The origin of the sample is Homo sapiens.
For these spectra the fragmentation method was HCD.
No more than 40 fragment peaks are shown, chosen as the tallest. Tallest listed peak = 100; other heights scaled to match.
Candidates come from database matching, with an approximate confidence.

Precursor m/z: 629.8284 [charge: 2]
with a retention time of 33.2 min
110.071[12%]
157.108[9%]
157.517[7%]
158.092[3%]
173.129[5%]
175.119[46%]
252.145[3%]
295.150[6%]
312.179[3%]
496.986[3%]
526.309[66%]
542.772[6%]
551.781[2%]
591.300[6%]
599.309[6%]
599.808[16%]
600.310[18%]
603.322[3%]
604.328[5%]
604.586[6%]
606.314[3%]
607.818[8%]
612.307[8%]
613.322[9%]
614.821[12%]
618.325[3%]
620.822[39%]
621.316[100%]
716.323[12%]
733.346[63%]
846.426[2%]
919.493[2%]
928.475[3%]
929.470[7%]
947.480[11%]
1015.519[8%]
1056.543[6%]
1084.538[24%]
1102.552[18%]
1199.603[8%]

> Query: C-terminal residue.
Arginine [R].

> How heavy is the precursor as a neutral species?
Evaluating 2 × (m/z − 1.00728) gives 1257.642 Da.

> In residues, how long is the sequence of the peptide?
11 residues.

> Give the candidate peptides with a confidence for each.
RSSSLSDLTHR (confidence 0.99)

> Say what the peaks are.
precursor-NH3++ = 621.316; y4 = 526.309; b7 = 733.346; y1 = 175.119; precursor-H2O++ = 620.822; b10 = 1084.538; y10 = 1102.552; b6-H2O = 600.310; Imm-H = 110.071; b7-NH3 = 716.323; b9 = 947.480; y1-H2O = 157.108; y9 = 1015.519; b9-H2O = 929.470; a10 = 1056.543; y2-NH3 = 295.150; b10++ = 542.772; b6 = 618.325; y1-NH3 = 158.092; y2 = 312.179; y8 = 928.475; y10++ = 551.781; b8 = 846.426

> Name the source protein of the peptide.
Early estrogen-induced gene 1 protein (EEIG1, Q5T9C2), residues 248 to 258.

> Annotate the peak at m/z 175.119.
mz=175.119; ion=y1; description=the last residue (R), charge 1+

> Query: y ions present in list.
y1, y2, y4, y8, y9 and y10.